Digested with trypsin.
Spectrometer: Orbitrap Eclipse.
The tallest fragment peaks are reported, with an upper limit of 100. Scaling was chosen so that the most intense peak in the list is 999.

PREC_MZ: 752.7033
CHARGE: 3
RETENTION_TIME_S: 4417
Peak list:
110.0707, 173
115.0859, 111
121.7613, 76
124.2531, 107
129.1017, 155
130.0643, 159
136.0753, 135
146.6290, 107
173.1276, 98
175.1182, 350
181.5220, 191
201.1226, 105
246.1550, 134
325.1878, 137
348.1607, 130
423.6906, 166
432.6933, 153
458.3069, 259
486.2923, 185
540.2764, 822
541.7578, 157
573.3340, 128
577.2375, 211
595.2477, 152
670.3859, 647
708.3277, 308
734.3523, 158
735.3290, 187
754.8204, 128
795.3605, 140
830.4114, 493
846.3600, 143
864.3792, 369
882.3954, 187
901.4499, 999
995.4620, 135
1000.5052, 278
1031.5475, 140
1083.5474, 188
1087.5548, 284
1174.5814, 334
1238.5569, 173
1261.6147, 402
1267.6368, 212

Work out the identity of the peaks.
m/z 110.0707: Imm-H
m/z 173.1276: int(SL-CO)
m/z 175.1182: y1+
m/z 201.1226: int(SL)
m/z 246.1550: y2+
m/z 432.6933: b9-H2O++
m/z 458.3069: y4+
m/z 541.7578: b11++
m/z 573.3340: y5+
m/z 577.2375: b6-H2O+
m/z 595.2477: b6+
m/z 670.3859: y6+
m/z 708.3277: b7+
m/z 795.3605: b8+
m/z 830.4114: y7+
m/z 864.3792: b9-H2O+
m/z 882.3954: b9+
m/z 901.4499: y8+
m/z 1087.5548: y10+
m/z 1174.5814: y11+
m/z 1238.5569: b13-H2O+
m/z 1261.6147: y12+

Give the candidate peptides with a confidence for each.
HDSPASLSSLSSSVAC(+57.02)PDVIAR
Chance of being right: 99%

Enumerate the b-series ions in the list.
b6, b7, b8, b9 and b11.

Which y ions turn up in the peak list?
y1, y2, y4, y5, y6, y7, y8, y10, y11 and y12.